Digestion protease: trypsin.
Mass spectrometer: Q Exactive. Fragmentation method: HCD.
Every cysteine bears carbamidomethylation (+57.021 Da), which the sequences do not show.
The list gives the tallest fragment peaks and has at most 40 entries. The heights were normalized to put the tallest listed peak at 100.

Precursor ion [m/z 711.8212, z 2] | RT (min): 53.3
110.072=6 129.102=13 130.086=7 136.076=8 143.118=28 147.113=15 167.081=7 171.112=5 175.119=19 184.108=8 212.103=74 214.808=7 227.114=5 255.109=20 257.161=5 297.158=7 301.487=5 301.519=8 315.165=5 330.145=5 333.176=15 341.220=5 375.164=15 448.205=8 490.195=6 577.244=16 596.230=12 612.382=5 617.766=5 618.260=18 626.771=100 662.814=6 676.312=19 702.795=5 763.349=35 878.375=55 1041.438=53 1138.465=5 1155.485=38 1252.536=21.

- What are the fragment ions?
  147.113 [y1], 333.176 [y3], 448.205 [y4], 577.244 [y5], 676.312 [y6], 763.349 [y7], 878.375 [y8], 1041.438 [y9], 1155.485 [y10], 1252.536 [y11], 626.771 [y11²⁺], 171.112 [b2], 129.102 [y1-H2O], 130.086 [y1-NH3], 315.165 [y3-H2O], 330.145 [y6-NH3²⁺], 1138.465 [y10-NH3], 617.766 [y11-H2O²⁺], 618.260 [y11-NH3²⁺], 143.118 [a2], 184.108 [int PN-CO], 212.103 [int PN], 375.164 [int PNY], 490.195 [int PNYD], 136.076 [immonium Y]

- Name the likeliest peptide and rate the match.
  AVPNYDSVEDGEK (prob. 0.99)

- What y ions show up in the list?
  y1, y3, y4, y5, y6, y7, y8, y9, y10 and y11.

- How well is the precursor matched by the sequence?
  The theoretical value, m/z 711.8228, yields a relative error of -2.3 ppm.

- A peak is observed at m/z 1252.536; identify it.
  The annotation at m/z 1252.536 is y11, which stands for the last 11 residues (PNYDSVEDGEK), charge 1+.

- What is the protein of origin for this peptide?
  Peroxisomal multifunctional enzyme type 2 (HSD17B4, O42484, Gallus gallus), residues 69 to 81.